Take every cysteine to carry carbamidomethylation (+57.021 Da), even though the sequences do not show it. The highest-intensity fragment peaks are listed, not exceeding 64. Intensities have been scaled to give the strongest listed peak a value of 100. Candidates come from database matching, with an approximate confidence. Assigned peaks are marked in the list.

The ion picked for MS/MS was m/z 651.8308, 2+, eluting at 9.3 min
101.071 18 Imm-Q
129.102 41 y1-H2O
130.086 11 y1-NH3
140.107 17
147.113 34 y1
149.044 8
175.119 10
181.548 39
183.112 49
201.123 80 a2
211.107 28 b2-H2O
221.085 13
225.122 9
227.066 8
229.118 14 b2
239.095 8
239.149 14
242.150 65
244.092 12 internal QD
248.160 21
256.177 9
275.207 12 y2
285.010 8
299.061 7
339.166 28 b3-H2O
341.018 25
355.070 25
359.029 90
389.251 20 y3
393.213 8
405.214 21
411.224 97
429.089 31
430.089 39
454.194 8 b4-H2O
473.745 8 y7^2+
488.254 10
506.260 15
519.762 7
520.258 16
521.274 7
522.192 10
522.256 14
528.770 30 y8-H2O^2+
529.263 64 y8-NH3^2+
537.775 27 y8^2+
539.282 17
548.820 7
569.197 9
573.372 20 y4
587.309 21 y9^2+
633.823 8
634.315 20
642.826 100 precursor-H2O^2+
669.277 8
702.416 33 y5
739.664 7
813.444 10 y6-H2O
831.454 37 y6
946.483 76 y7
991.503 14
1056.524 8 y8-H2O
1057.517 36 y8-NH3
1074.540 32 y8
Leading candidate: EVQDEEK[+56.0262]NKK, probability 90%
Molecular formula: C54H91N15O22
Theoretical neutral mass: 1301.6463 Da
Precursor mass error: +0.6 ppm
Matched intensity: 51%
Bond coverage: 9 of 9
Protein match: NAD(P)H dehydrogenase [quinone] 1 (NQO1, P15559)
Position in protein: 242-251
Order taken from the database: none

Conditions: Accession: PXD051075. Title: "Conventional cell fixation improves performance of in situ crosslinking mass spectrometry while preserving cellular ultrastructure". Species listed for the study: Escherichia coli and Homo sapiens. Conditions of this sample: strain: A549; material: cells; treatment: no fixation; dose: 1 mM labeling reagent; time: 30 min labeling; medium: Ham's F-12K with 10% FBS. Protein cleavage by trypsin. These are HCD spectra acquired on Orbitrap Eclipse.